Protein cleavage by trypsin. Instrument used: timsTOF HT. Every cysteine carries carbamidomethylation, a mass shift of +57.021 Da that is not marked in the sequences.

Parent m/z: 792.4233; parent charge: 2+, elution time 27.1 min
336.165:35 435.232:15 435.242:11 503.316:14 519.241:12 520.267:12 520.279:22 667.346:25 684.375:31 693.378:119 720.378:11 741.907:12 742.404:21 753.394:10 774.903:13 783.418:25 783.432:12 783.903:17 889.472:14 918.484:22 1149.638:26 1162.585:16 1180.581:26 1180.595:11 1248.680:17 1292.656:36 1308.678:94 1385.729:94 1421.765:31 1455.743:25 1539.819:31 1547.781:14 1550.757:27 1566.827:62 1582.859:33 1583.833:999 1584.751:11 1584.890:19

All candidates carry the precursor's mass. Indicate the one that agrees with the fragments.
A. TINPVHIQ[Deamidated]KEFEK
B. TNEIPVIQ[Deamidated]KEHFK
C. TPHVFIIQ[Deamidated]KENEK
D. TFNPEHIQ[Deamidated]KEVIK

Result: C, TPHVFIIQ[Deamidated]KENEK. Ion types: b and y; matched: 2 for A, 1 for B, 10 for C and 1 for D.

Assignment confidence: 90%
Fragment annotation: 336.165: b3 | 435.232: b4 | 519.241: y4 | 684.375: y11-H2O++ | 693.378: y11++ | 741.907: y12++ | 783.418: p-H2O++ | 783.903: p-NH3++ | 889.472: y7 | 1149.638: y9 | 1248.680: y10 | 1308.678: b11 | 1385.729: y11 | 1583.833: p